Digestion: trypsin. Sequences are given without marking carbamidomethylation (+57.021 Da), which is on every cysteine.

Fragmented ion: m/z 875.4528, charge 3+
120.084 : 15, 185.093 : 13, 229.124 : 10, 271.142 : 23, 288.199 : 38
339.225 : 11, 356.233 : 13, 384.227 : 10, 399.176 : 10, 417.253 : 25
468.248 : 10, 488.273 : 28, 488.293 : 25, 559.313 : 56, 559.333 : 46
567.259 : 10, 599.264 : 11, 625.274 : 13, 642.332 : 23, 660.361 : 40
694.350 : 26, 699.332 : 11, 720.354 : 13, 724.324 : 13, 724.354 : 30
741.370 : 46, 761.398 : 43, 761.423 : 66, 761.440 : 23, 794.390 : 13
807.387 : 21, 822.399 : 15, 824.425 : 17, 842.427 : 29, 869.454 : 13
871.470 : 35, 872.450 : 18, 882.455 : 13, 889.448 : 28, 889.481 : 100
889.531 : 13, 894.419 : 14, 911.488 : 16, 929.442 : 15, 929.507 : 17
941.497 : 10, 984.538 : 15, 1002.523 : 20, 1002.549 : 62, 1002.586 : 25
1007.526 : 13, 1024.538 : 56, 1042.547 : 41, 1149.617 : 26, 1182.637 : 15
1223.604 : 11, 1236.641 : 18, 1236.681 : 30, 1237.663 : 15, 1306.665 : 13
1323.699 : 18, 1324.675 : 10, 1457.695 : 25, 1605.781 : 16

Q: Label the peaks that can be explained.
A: y2 +IR at 288.199, y3 +E at 417.253, y5 +AA at 559.313, y6 +T at 660.361, y7 +T at 761.423, y8 +Q at 889.481, y9 +L at 1002.549, y10 +F at 1149.617, y11 +S at 1236.641, y12 +S at 1323.699, b3 +VGN at 271.142, b4 +I at 384.227, b7 +EDI at 741.370, b8 +T at 842.427, b9 +S at 929.442, b10 +I at 1042.547, y8-H2O at 871.470, y8-NH3 at 872.450, y9-H2O at 984.538, y12-NH3 at 1306.665, b7-NH3 at 724.354, b8-H2O at 824.425, b10-H2O at 1024.538, b15-H2O at 1457.695, b16-NH3 at 1605.781, parent-H2O+++ at 869.454, F immonium at 120.084

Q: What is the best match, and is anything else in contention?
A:
1) VGNIEDITSIGTTSSFLQTTAAEIR | confident, 99%

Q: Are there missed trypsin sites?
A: None.

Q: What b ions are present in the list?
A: b3, b4, b7, b8, b9 and b10.

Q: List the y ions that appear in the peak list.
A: y2, y3, y5, y6, y7, y8, y9, y10, y11 and y12.